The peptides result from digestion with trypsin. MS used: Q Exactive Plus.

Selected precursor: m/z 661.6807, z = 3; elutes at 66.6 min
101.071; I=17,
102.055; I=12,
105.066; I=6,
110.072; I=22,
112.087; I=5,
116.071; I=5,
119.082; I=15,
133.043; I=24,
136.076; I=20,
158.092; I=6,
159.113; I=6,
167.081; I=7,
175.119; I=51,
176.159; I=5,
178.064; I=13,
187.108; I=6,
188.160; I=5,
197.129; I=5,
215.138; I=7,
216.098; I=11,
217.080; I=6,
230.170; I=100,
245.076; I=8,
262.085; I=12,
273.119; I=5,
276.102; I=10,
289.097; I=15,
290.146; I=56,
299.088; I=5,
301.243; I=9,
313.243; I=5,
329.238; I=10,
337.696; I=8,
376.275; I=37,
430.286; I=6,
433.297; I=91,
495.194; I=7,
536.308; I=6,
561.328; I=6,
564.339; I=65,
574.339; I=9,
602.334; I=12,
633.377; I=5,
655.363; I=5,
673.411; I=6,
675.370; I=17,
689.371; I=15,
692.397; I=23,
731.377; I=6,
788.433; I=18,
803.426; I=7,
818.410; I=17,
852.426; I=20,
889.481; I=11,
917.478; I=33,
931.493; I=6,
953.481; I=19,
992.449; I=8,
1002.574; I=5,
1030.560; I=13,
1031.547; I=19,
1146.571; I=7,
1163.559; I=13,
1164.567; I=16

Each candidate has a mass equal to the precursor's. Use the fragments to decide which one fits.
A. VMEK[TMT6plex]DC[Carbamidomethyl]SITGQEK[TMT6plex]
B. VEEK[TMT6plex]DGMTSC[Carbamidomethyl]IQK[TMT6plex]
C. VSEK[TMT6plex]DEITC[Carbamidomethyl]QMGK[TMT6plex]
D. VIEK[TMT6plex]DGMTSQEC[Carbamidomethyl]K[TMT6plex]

Answer: C, VSEK[TMT6plex]DEITC[Carbamidomethyl]QMGK[TMT6plex].

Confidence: almost certain, 99%
Fragment matches: 376.275 [y1], 433.297 [y2], 564.339 [y3], 692.397 [y4], 852.426 [y5], 953.481 [y6], 187.108 [b2], 673.411 [b4], 788.433 [b5], 917.478 [b6], 1030.560 [b7], 675.370 [y4-NH3], 159.113 [a2], 889.481 [a6], 574.339 [int SEK[TMT6plex]], 602.334 [int EK[TMT6plex]D], 689.371 [int SEK[TMT6plex]D], 731.377 [int EK[TMT6plex]DE], 101.071 [imm. Q], 102.055 [imm. E], 133.043 [imm. C(cam)], 230.170 [cleaved tag]